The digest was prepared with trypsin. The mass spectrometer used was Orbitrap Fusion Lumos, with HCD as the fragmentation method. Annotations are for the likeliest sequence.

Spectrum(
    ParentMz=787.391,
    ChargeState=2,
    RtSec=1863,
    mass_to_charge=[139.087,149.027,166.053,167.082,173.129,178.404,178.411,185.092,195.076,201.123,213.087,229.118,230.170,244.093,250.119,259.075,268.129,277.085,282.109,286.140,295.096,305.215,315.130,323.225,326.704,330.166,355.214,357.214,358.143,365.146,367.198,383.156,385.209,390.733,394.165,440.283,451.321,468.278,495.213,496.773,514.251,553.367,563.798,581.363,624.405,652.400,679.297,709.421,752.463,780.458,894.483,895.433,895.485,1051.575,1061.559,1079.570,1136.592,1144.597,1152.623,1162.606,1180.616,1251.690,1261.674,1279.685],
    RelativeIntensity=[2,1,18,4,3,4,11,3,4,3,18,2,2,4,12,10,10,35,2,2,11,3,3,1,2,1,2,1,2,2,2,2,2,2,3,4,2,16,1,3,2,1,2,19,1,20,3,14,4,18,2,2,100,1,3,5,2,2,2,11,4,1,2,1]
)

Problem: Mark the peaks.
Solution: 166.053 y1 +M[Oxidation], 295.096 y2 +E, 394.165 y3 +V, 495.213 y4 +T, 679.297 y6 +PS, 468.278 b1 +[TMTpro]-Y, 581.363 b2 +L, 652.400 b3 +A, 709.421 b4 +G, 780.458 b5 +A, 895.485 b6 +D, 1079.570 b8 +PS, 1180.616 b9 +T, 1279.685 b10 +V, 277.085 y2-18, 330.166 y3-64, 1061.559 b8-18, 1162.606 b9-18, 1261.674 b10-18, 440.283 a1, 553.367 a2, 624.405 a3, 752.463 a5, 1051.575 a8, 1152.623 a9, 1251.690 a10, 167.082 int PS-18, 173.129 int TV-28, 185.092 int PS, 201.123 int TV, 213.087 int DP, 229.118 int VE, 244.093 int GAD, 268.129 int PST-18, 286.140 int PST, 315.130 int AGAD, 385.209 int PSTV, 514.251 int PSTVE, 305.215 intact tag

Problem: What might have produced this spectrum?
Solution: [TMTpro]-YLAGADPSTVEM[Oxidation]
Est. probability: 0.99

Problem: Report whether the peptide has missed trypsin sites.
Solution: No, none.

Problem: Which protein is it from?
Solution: FACT complex subunit SPT16 (SUPT16H, Q9Y5B9), residues 230 to 241.